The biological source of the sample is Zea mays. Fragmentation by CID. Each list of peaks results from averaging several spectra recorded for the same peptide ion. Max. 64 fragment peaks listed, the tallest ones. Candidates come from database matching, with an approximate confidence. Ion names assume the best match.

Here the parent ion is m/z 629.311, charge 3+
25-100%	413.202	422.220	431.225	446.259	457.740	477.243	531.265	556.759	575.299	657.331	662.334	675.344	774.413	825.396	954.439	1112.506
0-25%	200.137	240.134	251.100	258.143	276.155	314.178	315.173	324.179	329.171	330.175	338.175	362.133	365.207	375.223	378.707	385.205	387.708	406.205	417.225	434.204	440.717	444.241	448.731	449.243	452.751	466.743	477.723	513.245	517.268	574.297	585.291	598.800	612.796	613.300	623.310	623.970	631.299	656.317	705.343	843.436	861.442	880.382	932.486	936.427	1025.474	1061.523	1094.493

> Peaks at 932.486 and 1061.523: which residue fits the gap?
Spacing 129.037 -> glutamate (E), residue mass 129.043.

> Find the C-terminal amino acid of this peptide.
Lysine (K).

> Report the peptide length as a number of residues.
Peptide length = 17 residues.

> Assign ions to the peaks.
276.155  y2
375.223  y3
446.259  y4
575.299  y5
662.334  y6
825.396  y7
413.202  y7 2+
954.439  y8
477.723  y8 2+
1025.474  y9
513.245  y9 2+
1112.506  y10
556.759  y10 2+
705.343  y13 2+
200.137  b2
314.178  b3
477.243  b4
574.297  b5
675.344  b6
338.175  b6 2+
774.413  b7
387.708  b7 2+
861.442  b8
431.225  b8 2+
932.486  b9
466.743  b9 2+
1061.523  b10
531.265  b10 2+
612.796  b11 2+
656.317  b12 2+
258.143  y2-H2O
936.427  y8-H2O
1094.493  y10-H2O
657.331  b6-H2O
329.171  b6-H2O 2+
378.707  b7-H2O 2+
843.436  b8-H2O
422.220  b8-H2O 2+
457.740  b9-H2O 2+
449.243  a4
623.310  precursor-H2O 3+
251.100  int(YS)
385.205  int(PTVS)
406.205  int(KNY)
585.291  int(PTVSAE)
613.300  b11 2+ isotope

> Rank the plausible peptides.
{"AKNYPTVSAEYSEAVEK": "very strong"}

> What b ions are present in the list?
b2, b3, b4, b5, b6, b7, b8, b9, b10, b11 and b12.